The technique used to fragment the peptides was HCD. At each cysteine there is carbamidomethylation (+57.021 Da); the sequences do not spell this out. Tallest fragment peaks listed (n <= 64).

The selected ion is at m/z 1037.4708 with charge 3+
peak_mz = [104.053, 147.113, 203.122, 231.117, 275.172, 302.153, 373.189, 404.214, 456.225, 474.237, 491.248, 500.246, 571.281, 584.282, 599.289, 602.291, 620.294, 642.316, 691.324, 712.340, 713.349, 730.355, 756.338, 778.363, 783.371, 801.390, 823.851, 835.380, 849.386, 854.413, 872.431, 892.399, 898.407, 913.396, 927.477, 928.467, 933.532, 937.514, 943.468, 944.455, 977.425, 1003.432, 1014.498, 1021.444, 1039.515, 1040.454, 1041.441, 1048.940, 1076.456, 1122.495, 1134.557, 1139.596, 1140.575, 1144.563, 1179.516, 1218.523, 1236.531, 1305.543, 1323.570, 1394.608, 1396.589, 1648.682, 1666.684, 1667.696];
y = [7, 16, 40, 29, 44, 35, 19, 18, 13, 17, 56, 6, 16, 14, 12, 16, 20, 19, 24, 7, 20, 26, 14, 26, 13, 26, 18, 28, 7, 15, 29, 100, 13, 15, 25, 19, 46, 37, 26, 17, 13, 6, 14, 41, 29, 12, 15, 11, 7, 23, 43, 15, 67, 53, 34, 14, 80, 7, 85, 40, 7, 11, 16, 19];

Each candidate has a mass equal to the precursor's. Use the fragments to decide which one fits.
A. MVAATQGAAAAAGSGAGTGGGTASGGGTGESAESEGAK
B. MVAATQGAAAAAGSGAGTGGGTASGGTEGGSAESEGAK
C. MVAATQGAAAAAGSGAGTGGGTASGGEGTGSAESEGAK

B

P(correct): 99%
Peak assignments: y1 147.113, y3 275.172, y4 404.214, y5 491.248, y6 620.294, y7 691.324, y8 778.363, y9 835.380, y10 892.399, y11 1021.444, y12 1122.495, y13 1179.516, y14 1236.531, y15 1323.570, y16 1394.608, y20 1666.684, y26(2+) 1048.940, b2 231.117, b3 302.153, b4 373.189, b5 474.237, b6 602.291, b8 730.355, b9 801.390, b10 872.431, b11 943.468, b12 1014.498, y11-H2O 1003.432, y14-H2O 1218.523, y15-H2O 1305.543, y20-H2O 1648.682, y26-NH3(2+) 1040.454, y35-NH3(2+) 1396.589, b5-H2O 456.225, b6-H2O 584.282, b8-H2O 712.340, b9-H2O 783.371, b10-H2O 854.413, a2 203.122, immonium M 104.053, y20 M+1 1667.696